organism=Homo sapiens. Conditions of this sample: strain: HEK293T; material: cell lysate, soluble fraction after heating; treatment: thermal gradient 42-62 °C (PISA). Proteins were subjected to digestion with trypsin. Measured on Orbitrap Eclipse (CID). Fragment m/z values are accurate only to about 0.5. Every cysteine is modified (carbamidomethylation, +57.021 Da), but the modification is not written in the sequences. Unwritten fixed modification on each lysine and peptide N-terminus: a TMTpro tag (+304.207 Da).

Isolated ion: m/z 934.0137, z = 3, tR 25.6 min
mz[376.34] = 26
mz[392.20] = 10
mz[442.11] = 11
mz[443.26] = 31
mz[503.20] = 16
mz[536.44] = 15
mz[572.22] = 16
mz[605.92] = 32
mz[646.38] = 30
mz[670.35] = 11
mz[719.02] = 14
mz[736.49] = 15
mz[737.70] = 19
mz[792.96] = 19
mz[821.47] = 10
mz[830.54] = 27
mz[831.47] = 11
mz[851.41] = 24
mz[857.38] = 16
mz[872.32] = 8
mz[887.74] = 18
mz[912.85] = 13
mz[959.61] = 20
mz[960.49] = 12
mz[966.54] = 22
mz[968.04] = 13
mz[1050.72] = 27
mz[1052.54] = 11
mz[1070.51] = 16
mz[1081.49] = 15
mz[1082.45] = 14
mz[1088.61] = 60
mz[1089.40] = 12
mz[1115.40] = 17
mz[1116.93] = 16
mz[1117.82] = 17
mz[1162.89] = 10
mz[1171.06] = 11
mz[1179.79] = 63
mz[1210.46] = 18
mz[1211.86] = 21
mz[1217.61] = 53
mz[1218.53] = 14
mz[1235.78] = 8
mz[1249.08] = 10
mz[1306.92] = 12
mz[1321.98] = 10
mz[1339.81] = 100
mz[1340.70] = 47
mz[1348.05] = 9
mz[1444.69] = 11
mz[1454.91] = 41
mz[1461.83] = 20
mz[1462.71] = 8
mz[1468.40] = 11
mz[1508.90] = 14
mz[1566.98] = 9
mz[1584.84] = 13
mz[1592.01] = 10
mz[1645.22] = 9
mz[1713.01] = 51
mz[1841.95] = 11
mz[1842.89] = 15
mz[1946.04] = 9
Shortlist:
1) ACAEDDDEEDEEEEEEEPDPD (0.99)
Modifications: only the fixed ones
Calculated monoisotopic mass: 2799.0157 Da
Mass error: +1.3 ppm
Explained intensity: 62%
Bond coverage: 15 of 20
Protein: Methyl-CpG-binding domain protein 3 (MBD3, O95983)
Observed mass: 2799.019 Da
Cleavage: one end was not made by the enzyme
Stretches of unproven order: A3-E4, P18-D21
Labelled peaks: y(4) (443.26); y(5) (572.22); y(7) (830.54); y(8) (959.61); y(9) (1088.61); y(10) (1217.61); y(12) (1461.83); b(1) (376.34); b(2) (536.44); b(4) (736.49); b(6) (966.54); b(7) (1081.49); b(8)^2 (605.92); b(9) (1339.81); b(10) (1454.91); b(12) (1713.01); b(13) (1841.95); b(15)^2 (1050.72); b(16)^2 (1115.40); b(17)^2 (1179.79); y(9)-18 (1070.51); b(10)-18^2 (719.02); y(7) isotope (831.47); y(8) isotope (960.49); y(10) isotope (1218.53); b(9) isotope (1340.70); y(12) isotope (1462.71); b(13) isotope (1842.89)